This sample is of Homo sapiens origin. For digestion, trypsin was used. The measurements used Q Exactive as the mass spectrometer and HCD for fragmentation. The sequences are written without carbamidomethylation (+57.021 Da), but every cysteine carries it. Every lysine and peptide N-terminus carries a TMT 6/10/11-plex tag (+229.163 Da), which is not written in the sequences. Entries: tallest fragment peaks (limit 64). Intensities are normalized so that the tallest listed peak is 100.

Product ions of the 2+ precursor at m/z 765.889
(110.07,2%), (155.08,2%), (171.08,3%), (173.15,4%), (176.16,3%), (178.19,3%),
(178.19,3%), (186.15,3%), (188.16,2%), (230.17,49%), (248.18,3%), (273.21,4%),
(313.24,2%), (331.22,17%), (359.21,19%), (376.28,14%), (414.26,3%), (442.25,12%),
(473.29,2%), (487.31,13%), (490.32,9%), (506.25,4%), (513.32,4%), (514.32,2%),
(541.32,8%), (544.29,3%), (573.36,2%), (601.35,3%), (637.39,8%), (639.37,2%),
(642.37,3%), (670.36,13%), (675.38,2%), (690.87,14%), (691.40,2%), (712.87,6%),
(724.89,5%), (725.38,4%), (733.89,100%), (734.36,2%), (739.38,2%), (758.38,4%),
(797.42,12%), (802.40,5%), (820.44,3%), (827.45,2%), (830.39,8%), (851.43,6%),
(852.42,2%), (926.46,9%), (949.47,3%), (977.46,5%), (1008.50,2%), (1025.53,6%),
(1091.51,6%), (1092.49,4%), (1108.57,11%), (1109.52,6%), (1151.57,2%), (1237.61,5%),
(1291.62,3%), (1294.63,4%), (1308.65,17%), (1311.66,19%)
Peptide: EM[Oxidation]VECFNK, probability 99%
Modifications: oxidation on M2
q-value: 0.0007
From protein: Delta(3,5)-Delta(2,4)-dienoyl-CoA isomerase, mitochondrial (ECH1, Q13011)
Precursor neutral mass: 1529.763 Da
Residues the ladder does not order: none
Peak assignments:
tag ion: 230.17
a1: 331.22
b1: 359.21
y1: 376.28
b2-CH4SO: 442.25
y2-NH3: 473.29
y2: 490.32
b2: 506.25
b3-CH4SO: 541.32
y3: 637.39
b4-CH4SO: 670.36
prec-CH4SO++: 733.89
b4: 734.36
y4: 797.42
b5-CH4SO: 830.39
y5: 926.46
b6-CH4SO: 977.46
y6-NH3: 1008.50
y6: 1025.53
b7-CH4SO: 1091.51
y7-CH4SO: 1108.57